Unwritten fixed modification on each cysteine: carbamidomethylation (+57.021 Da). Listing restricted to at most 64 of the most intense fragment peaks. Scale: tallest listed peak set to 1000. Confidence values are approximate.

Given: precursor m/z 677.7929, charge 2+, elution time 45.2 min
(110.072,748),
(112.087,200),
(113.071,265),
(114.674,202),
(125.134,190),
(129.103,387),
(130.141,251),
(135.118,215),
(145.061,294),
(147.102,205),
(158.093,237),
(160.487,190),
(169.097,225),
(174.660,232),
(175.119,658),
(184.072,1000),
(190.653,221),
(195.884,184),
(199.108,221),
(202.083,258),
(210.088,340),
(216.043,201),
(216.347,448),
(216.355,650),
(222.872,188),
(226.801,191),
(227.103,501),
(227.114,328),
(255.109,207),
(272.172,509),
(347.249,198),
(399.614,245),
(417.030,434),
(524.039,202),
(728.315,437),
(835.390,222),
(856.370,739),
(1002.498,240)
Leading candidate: GGSAPEGAAY(ph)AAPR
Chance of being right: 0.90
Alternative assignments: none
Modifications: phosphorylation on Y10
Error: -0.1 ppm
Cleavages seen: 5 of 13
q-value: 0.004
Protein: Catenin delta-2 (Ctnnd2, O35927)
Protein positions: 280-293
Neutral mass: 1353.571 Da
Order taken from the database: G1-S3, A4-E6, G7-A8, A9-A12
Labelled peaks:
- b3-H2O, 184.072
- y8, 856.370
- y1, 175.119
- y2, 272.172
- y6, 728.315
- b3, 202.083
- y1-NH3, 158.093
- b4-H2O, 255.109
- imm. Y(ph), 216.043
- imm. R-NH3, 112.087

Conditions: Source species: Mus musculus. Proteins were subjected to digestion with trypsin. Ion dissociation was performed by HCD.